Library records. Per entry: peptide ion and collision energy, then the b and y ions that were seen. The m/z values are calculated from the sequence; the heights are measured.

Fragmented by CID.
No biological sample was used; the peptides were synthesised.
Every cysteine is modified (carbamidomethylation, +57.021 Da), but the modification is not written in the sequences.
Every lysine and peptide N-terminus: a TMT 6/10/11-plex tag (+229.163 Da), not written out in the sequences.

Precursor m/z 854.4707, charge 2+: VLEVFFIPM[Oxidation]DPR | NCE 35
272.172: 73 = y2+ | 329.239: 5 = b1+ | 442.323: 4 = b2+ | 571.365: 18 = b3+ | 631.287: 15 = y5+ | 670.434: 16 = b4+
744.371: 5 = y6+ | 817.502: 17 = b5+ | 891.439: 6 = y7+ | 964.570: 27 = b6+ | 1038.508: 10 = y8+ | 1077.655: 98 = b7+
1137.576: 9 = y9+ | 1266.619: 4 = y10+ | 1379.703: 8 = y11+ | 1436.770: 100 = b10+

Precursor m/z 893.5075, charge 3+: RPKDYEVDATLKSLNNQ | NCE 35
375.162: 3 = y3+ | 386.271: 5 = b1+ | 420.795: 2 = b3++ | 478.308: 62 = b4++ | 559.840: 4 = b5++ | 573.838: 1 = y8++
609.356: 3 = y9++ | 624.361: 17 = b6++ | 666.870: 1 = y10++ | 673.895: 7 = b7++ | 716.404: 5 = y11++ | 731.409: 100 = b8++
766.927: 10 = b9++ | 780.925: 3 = y12++ | 817.451: 7 = b10++ | 840.582: 11 = b3+ | 862.457: 19 = y13++ | 873.993: 23 = b11++
932.536: 11 = y6+ | 955.609: 5 = b4+ | 1045.620: 5 = y7+ | 1052.622: 29 = b12++ | 1096.138: 6 = b13++ | 1118.672: 4 = b5+
1146.668: 11 = y8+ | 1152.680: 7 = b14++ | 1209.702: 11 = b15++ | 1217.705: 32 = y9+ | 1247.715: 3 = b6+ | 1266.723: 5 = b16++
1332.732: 4 = y10+ | 1431.800: 3 = y11+ | 1461.810: 6 = b8+ | 1560.843: 1 = y12+ | 1633.895: 2 = b10+ | 1723.906: 9 = y13+
1746.979: 1 = b11+

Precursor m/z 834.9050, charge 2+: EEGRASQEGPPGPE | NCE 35
245.113: 17 = y2+ | 302.135: 6 = y3+ | 359.213: 26 = b1+ | 399.187: 44 = y4+ | 488.255: 36 = b2+ | 494.256: 13 = b7++
496.240: 100 = y5+ | 545.277: 42 = b3+ | 553.262: 61 = y6+ | 558.778: 61 = b8++ | 562.770: 3 = y11++ | 587.289: 32 = b9++
591.281: 1 = y12++ | 635.815: 95 = b10++ | 682.304: 5 = y7+ | 684.341: 55 = b11++ | 701.378: 15 = b4+ | 761.378: 8 = b13++
772.415: 14 = b5+ | 810.363: 3 = y8+ | 859.447: 6 = b6+ | 897.395: 4 = y9+ | 968.432: 2 = y10+ | 987.506: 18 = b7+
1116.548: 66 = b8+ | 1124.533: 3 = y11+ | 1173.570: 41 = b9+ | 1181.555: 23 = y12+ | 1270.623: 10 = b10+ | 1310.597: 9 = y13+
1424.697: 5 = b12+

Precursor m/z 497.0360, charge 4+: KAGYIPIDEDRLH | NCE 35
156.077: 4 = y1+ | 213.135: 3 = y3++ | 270.648: 5 = y4++ | 335.169: 6 = y5++ | 358.247: 5 = b3++ | 392.683: 6 = y6++
425.262: 12 = y3+ | 439.779: 100 = b4++ | 540.289: 8 = y4+ | 544.847: 2 = b6++ | 572.994: 30 = b11+++ | 587.428: 2 = b1+
601.389: 26 = b7++ | 610.689: 63 = b12+++ | 658.903: 29 = b8++ | 669.331: 11 = y5+ | 723.424: 7 = b9++ | 780.937: 4 = b10++
784.358: 38 = y6+ | 878.550: 3 = b4+ | 897.442: 4 = y7+ | 994.495: 3 = y8+

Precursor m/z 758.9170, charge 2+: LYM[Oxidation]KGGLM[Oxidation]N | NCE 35
343.254: 33 = b1+ | 506.318: 33 = b2+ | 587.794: 67 = y8++ | 619.373: 100 = b7++ | 692.890: 100 = b8++

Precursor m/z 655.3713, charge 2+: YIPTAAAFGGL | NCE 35
246.145: 4 = y3+ | 393.213: 63 = y4+ | 464.250: 33 = y5+ | 506.318: 50 = b2+ | 535.287: 12 = y6+ | 606.325: 12 = y7+
704.418: 4 = b4+ | 775.455: 17 = b5+ | 804.425: 38 = y9+ | 846.492: 42 = b6+ | 917.509: 100 = y10+ | 1064.598: 17 = b8+

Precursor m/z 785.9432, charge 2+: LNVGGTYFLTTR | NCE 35
276.167: 3 = y2+ | 343.254: 33 = b1+ | 377.214: 8 = y3+ | 457.297: 60 = b2+ | 490.298: 5 = y4+ | 556.366: 36 = b3+
557.798: 7 = y10++ | 613.387: 16 = b4+ | 614.820: 3 = y11++ | 637.367: 9 = y5+ | 670.409: 9 = b5+ | 771.456: 20 = b6+
800.430: 8 = y6+ | 901.478: 7 = y7+ | 934.520: 38 = b7+ | 958.499: 17 = y8+ | 1015.521: 100 = y9+ | 1081.588: 39 = b8+
1114.589: 28 = y10+ | 1194.672: 33 = b9+ | 1228.632: 87 = y11+ | 1295.720: 12 = b10+ | 1396.767: 11 = b11+

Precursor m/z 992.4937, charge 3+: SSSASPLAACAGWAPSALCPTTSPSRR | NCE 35
301.672: 1 = y5++ | 317.202: 6 = b1+ | 331.220: 3 = y2+ | 352.196: 1 = y6++ | 404.234: 12 = b2+ | 451.246: 13 = y8++
491.266: 16 = b3+ | 515.305: 7 = y4+ | 531.261: 6 = y9++ | 562.303: 40 = b4+ | 587.803: 7 = y10++ | 602.337: 4 = y5+
623.322: 9 = y11++ | 649.335: 63 = b5+ | 666.838: 3 = y12++ | 703.385: 3 = y6+ | 715.364: 51 = y13++ | 746.388: 4 = b6+
750.883: 30 = y14++ | 804.432: 3 = y7+ | 843.923: 15 = y15++ | 859.472: 37 = b7+ | 872.433: 21 = y16++ | 901.485: 12 = y8+
907.952: 27 = y17++ | 930.509: 61 = b8+ | 1001.547: 45 = b9+ | 1023.486: 15 = y19++ | 1059.004: 10 = y20++ | 1061.516: 4 = y9+
1115.546: 7 = y21++ | 1161.577: 25 = b10+ | 1164.073: 82 = y22++ | 1174.600: 3 = y10+ | 1207.589: 61 = y23++ | 1232.614: 19 = b11+
1243.107: 18 = y24++ | 1245.637: 3 = y11+ | 1286.623: 75 = y25++ | 1289.636: 64 = b12+ | 1330.139: 100 = y26++ | 1332.669: 1 = y12+
1401.181: 75 = b26++ | 1429.722: 18 = y13+ | 1475.715: 33 = b13+ | 1500.759: 4 = y14+ | 1546.752: 60 = b14+ | 1730.837: 3 = b16+
1743.859: 1 = y16+ | 1801.874: 4 = b17+ | 1814.897: 3 = y17+ | 1914.958: 7 = b18+

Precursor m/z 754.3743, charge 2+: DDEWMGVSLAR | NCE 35
246.156: 1 = y2+ | 273.174: 6 = y5++ | 301.685: 1 = y6++ | 345.197: 27 = b1+ | 359.240: 2 = y3+ | 446.272: 12 = y4+
460.224: 100 = b2+ | 524.766: 1 = y9++ | 545.341: 5 = y5+ | 582.279: 2 = y10++ | 589.267: 45 = b3+ | 602.362: 25 = y6+
733.403: 39 = y7+ | 775.346: 32 = b4+ | 906.386: 34 = b5+ | 919.482: 56 = y8+ | 963.408: 38 = b6+ | 1048.524: 88 = y9+
1062.476: 32 = b7+ | 1149.508: 18 = b8+ | 1163.551: 34 = y10+ | 1262.592: 9 = b9+ | 1333.630: 18 = b10+

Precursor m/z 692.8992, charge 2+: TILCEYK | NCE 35
331.218: 38 = b1+ | 376.276: 23 = y1+ | 444.302: 53 = b2+ | 539.339: 74 = y2+ | 557.386: 50 = b3+ | 668.382: 34 = y3+
717.417: 20 = b4+ | 828.412: 95 = y4+ | 846.459: 60 = b5+ | 941.496: 100 = y5+ | 1009.523: 24 = b6+ | 1054.580: 55 = y6+

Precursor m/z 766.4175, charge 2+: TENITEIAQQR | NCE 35
303.178: 9 = y2+ | 331.218: 12 = b1+ | 431.236: 4 = y3+ | 460.260: 37 = b2+ | 502.273: 20 = y4+ | 574.303: 42 = b3+
615.357: 60 = y5+ | 687.387: 40 = b4+ | 744.400: 100 = y6+ | 788.435: 14 = b5+ | 845.448: 41 = y7+ | 917.478: 77 = b6+
958.532: 18 = y8+ | 1030.562: 36 = b7+ | 1072.575: 33 = y9+ | 1101.599: 30 = b8+ | 1201.617: 18 = y10+ | 1229.657: 13 = b9+
1357.716: 13 = b10+